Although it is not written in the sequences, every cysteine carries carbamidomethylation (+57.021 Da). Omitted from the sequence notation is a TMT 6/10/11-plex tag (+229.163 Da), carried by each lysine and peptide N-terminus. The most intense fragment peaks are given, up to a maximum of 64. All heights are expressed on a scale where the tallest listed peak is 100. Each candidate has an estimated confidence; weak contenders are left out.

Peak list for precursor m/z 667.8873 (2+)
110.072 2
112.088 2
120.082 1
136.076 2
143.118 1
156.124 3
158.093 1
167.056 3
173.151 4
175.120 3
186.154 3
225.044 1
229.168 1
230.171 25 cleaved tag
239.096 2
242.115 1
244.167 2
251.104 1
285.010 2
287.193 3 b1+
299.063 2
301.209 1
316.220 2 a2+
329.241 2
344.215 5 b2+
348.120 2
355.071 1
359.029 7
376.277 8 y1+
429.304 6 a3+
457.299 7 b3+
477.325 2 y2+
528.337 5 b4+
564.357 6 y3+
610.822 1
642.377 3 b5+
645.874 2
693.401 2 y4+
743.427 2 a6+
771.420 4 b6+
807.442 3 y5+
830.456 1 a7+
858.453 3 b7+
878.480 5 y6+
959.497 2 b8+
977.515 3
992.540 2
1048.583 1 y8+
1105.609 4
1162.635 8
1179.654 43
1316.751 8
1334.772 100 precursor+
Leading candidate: GGIANESTK [0.99]
Calculated monoisotopic mass: 1333.7607 Da; Precursor error: -0.5 ppm; Intensity explained: 62%; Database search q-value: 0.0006; Source protein: Acyl carrier protein phosphodiesterase (H16_A2290, Q0K9D5); Residues: 158-166; Protein's organism: Cupriavidus necator; Specificity: one end was not made by the enzyme; Order not fixed by the main ion series: none

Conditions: Source species: Cupriavidus necator H16. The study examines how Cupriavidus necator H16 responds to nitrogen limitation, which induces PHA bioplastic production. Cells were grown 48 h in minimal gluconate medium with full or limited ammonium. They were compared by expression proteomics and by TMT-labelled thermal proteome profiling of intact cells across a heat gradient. Sample details: strain: H16; material: cells. Protease: trypsin. Which instrument? Q Exactive. These are deconvoluted peaks, so an ion of higher charge, the precursor included, can appear at its 1+ m/z.